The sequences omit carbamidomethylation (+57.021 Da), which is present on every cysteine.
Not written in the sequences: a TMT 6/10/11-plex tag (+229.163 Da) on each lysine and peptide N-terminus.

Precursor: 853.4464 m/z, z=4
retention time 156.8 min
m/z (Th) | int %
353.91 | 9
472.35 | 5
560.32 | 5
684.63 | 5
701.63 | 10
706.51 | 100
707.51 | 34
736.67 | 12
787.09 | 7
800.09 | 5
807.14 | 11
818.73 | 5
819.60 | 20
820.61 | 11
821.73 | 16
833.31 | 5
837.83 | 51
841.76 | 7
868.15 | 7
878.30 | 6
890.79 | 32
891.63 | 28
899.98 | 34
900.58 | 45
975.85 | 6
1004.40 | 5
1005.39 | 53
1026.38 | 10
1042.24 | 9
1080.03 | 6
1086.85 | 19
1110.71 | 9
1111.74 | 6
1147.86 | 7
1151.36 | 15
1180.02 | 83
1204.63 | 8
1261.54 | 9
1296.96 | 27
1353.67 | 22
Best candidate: TTGIVM(+15.99)DSGD(-18.01)GVTHTVPIYEGYALPHAILR
Estimated confidence: 0.25
Not ruled out: TTGIVM(+15.99)D(-18.01)SGDGVTHTVPIYEGYALPHAILR 0.25; TTGIVM(+15.99)DS(-18.01)GDGVTHTVPIYEGYALPHAILR 0.15; T(-18.01)TGIVM(+15.99)DSGDGVTHTVPIYEGYALPHAILR 0.10; other 0.25
The doubt is over which residue is modified.
Peak annotations (best match):
353.91 y6^2
472.35 y4
684.63 y18^3
701.63 b5
706.51 y6
707.51 y6 isotope
736.67 y20^3
800.09 b14^2
807.14 y14^2
819.60 y7
820.61 y7 isotope
890.79 y8
899.98 b16^2
975.85 y17^2
1005.39 b18^2
1026.38 y18^2
1042.24 b28^3
1086.85 b19^2
1110.71 y10
1111.74 y10 isotope
1151.36 b20^2
1180.02 b21^2
1204.63 b10
1261.54 b11 or b22^2
1296.96 b23^2

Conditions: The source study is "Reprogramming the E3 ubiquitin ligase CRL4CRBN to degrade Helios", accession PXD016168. The biological material was derived from Homo sapiens. Conditions of this sample: run type: fraction series; strain: Jurkat; material: cells; health: T-cell acute lymphoblastic leukemia cell line; time: 4 hours; tmt channels: vehicle (DMSO) x3, ALV1 1 µM, ALV2 1 µM; fraction: 15. Enzyme: trypsin. Instrument: Orbitrap Fusion Lumos; fragmentation: CID. Expect fragment mass errors of up to 0.5 m/z.